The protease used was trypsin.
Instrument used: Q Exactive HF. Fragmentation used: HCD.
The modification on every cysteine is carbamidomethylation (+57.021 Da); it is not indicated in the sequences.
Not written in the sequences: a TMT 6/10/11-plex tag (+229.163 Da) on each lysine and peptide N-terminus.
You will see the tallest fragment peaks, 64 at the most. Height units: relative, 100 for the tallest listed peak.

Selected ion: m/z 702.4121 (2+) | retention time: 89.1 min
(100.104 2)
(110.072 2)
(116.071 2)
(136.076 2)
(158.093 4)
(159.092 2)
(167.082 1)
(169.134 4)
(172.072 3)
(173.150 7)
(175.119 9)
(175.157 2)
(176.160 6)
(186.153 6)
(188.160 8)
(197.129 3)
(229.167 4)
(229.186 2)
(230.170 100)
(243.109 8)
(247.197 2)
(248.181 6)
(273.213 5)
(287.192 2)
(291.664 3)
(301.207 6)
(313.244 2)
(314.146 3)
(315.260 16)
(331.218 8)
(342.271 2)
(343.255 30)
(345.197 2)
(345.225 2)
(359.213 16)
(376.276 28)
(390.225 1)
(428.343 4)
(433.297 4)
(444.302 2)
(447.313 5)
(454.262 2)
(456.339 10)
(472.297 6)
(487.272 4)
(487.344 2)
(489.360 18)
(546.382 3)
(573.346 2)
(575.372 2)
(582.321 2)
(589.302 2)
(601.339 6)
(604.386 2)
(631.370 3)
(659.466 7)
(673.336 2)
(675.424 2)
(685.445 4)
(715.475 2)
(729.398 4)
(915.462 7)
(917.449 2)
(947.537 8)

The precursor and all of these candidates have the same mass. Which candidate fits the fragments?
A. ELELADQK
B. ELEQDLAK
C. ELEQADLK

C

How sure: 0.99
Peak labels: 230.170 intact tag, 331.218 a1, 359.213 b1, 376.276 y1, 444.302 a2, 472.297 b2, 489.360 y2, 573.346 a3, 601.339 b3, 604.386 y3, 675.424 y4, 729.398 b4, 915.462 b6